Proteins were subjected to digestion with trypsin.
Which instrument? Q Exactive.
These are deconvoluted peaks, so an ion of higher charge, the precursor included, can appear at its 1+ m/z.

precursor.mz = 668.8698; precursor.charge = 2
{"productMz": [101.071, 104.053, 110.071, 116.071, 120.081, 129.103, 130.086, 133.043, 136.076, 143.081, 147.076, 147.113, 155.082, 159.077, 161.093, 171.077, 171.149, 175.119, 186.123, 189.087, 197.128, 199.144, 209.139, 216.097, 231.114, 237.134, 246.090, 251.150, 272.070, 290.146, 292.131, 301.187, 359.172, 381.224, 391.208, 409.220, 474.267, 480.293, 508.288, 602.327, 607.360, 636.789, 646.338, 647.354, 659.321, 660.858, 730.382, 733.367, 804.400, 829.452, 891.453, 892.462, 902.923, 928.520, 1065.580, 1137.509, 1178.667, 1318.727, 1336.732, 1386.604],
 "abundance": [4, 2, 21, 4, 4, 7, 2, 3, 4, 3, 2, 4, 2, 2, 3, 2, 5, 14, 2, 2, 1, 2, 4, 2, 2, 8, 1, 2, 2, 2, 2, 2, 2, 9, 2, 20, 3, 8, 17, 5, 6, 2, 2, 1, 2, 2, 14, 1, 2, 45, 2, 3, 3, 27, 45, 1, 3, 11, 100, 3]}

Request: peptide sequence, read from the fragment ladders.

The 2+ precursor at m/z 668.8698 corresponds to a neutral mass of 1335.725 Da.

Here is the y series, read from the C-terminus and starting from water plus a proton (19.018):
y1 175.119: +156.101 = R
y2 290.146: +115.027 = D
y4 474.267: +184.121 = perhaps A + L/I (order unknown)
y5 602.327: +128.060 = Q
y6 730.382: +128.055 = Q
y7 829.452: +99.070 = V
y8 928.520: +99.068 = V
y9 1065.580: +137.060 = H
y10 1178.667: +113.087 = L/I
Gap from the last y ion to MH+: 158.07 = perhaps A + S, or G + T (order unknown)

From the N-terminus, the b series, with one proton (1.007) as its origin:
b2 159.077: +158.070 = perhaps A + S, or G + T (order unknown)
b4 409.220: +250.143 = perhaps H + L/I (order unknown)
b5 508.288: +99.068 = V
b6 607.360: +99.072 = V

Together the steps give {158.070}LHVVQQ{184.121}DR, with each open stretch written as its mass. Leu and Ile weigh the same, so both are written L.

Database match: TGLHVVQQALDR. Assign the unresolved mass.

TG accounts for the 158.070 gap (calc. 158.069).
AL accounts for the 184.121 gap (calc. 184.121).
Total: 1335.726 Da calculated, 1335.725 Da from the precursor.

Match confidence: high, 99%
Matched peaks:
mz,ion
101.071,immonium Q
110.071,immonium H
159.077,b2+
171.149,internal-VV-CO
175.119,y1+
199.144,internal-VV
209.139,internal-HV-CO
237.134,internal-HV
251.150,internal-LH
290.146,y2+
381.224,a4+
391.208,b4-H2O+
409.220,b4+
474.267,y4+
480.293,a5+
508.288,b5+
602.327,y5+
607.360,b6+
730.382,y6+
829.452,y7+
928.520,y8+
1065.580,y9+
1178.667,y10+
1336.732,p+